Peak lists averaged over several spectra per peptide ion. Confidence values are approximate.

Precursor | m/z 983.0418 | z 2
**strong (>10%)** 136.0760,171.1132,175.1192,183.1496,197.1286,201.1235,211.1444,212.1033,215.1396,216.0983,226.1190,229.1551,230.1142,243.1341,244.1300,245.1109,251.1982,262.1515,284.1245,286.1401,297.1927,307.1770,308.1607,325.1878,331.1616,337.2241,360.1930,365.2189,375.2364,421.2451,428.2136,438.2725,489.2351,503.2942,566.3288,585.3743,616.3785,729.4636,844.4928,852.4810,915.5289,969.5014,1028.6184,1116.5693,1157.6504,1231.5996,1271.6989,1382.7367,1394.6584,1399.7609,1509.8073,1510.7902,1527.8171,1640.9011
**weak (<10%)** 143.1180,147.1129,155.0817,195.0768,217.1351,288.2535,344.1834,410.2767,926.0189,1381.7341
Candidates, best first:
* NPLIQQNEIADILQISR | very high, 99%
PTMs: none
Interpreted peaks: y1 175.1192 | PL-CO internal 183.1496 | b2-NH3 195.0768 | IS internal 201.1235 | PL internal 211.1444 | b2 212.1033 | EI-CO internal 215.1396 | EI internal 243.1341 | y2 262.1515 | a3 297.1927 | b3-H2O 307.1770 | b3-NH3 308.1607 | b3 325.1878 | y3 375.2364 | a4 410.2767 | b4-NH3 421.2451 | NEIA internal 428.2136 | b4 438.2725 | y4 503.2942 | b5 566.3288 | y5 616.3785 | y6 729.4636 | y7 844.4928 | y8 915.5289 | y16++ 926.0189 | y9 1028.6184 | y10 1157.6504 | y11 1271.6989 | y12-NH3 1382.7367 | y12 1399.7609 | y13-H2O 1509.8073 | y13-NH3 1510.7902 | y13 1527.8171 | y14 1640.9011

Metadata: Origin (species): Escherichia coli. Peptide fragmentation: HCD.